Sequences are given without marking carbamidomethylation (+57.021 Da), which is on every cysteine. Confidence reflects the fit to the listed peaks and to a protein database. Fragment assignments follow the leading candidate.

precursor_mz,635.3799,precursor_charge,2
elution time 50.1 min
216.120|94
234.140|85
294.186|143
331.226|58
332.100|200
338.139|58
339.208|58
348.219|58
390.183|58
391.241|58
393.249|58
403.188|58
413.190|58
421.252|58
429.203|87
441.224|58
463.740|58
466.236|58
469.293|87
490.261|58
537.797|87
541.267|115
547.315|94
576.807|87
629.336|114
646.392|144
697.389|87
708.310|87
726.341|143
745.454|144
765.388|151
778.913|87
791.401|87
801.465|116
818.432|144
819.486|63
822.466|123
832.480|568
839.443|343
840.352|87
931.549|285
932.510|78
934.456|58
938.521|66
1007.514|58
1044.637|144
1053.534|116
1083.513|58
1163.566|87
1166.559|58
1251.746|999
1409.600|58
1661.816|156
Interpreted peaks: 339.208 -> b3, 421.252 -> b4-NH3, 547.315 -> y5, 646.392 -> y6, 745.454 -> y7, 832.480 -> y8, 931.549 -> y9, 1044.637 -> y10
Possible peptides:
  QPLVSVVDTLAK (confidence 90%)
Mods: none | Chemical formula: C57H100N14O18 | Theoretical neutral mass: 1268.7340 Da | Backbone bonds with an ion: 6 of 11 | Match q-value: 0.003 | Protein match: V-type proton ATPase subunit C 2 (Atp6v1c2, Q99L60) | Precursor neutral mass: 1268.745 Da | Order not shown by the fragments: Q1-P2, D8-K12

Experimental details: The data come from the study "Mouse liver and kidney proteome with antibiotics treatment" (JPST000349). This one is from Mus musculus. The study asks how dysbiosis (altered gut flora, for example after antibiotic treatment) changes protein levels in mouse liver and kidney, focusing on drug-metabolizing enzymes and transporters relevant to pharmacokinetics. The sample: material: kidney. Enzyme: trypsin. These spectra were measured on TripleTOF 5600.